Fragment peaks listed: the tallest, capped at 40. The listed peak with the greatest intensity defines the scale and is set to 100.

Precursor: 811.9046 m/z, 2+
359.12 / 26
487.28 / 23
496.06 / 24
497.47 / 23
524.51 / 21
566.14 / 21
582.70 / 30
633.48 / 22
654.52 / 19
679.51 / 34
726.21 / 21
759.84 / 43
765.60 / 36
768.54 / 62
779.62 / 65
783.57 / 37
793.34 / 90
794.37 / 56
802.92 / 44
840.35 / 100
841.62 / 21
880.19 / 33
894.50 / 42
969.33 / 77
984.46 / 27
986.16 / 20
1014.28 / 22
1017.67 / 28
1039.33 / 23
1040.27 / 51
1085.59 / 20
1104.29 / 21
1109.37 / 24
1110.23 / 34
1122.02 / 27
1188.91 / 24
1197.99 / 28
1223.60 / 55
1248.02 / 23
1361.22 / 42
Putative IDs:
1. LAVDALAEGGSE(+14.02)AYSR (prob. 90%)
Modifications: methylation on E12; Elemental formula: C69H111N19O26; Monoisotopic mass: 1621.7948 Da; Precursor error: -0.1 ppm; Matched intensity: 30%; Measured neutral mass: 1621.795 Da; Order not fixed by the main ion series: L1-L6, A13-R16
Assigned peaks: 840.35 y(8), 969.33 y(9), 1040.27 y(10), 802.92 p-H2O(2+), 783.57 y(7) or b(8), 984.46 b(11), 1109.37 b(12)-H2O, 496.06 y(4), 726.21 y(6), 654.52 b(7)

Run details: The origin of the sample is Homo sapiens. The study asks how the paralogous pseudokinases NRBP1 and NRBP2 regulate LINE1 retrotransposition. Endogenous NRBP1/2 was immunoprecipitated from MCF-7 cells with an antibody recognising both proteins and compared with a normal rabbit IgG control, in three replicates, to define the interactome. The sample: strain: MCF-7; material: cells; extract: immunoprecipitate, in-gel trypsin digest. The digest was prepared with trypsin. MS2 resolution: low (0.5 m/z tolerance).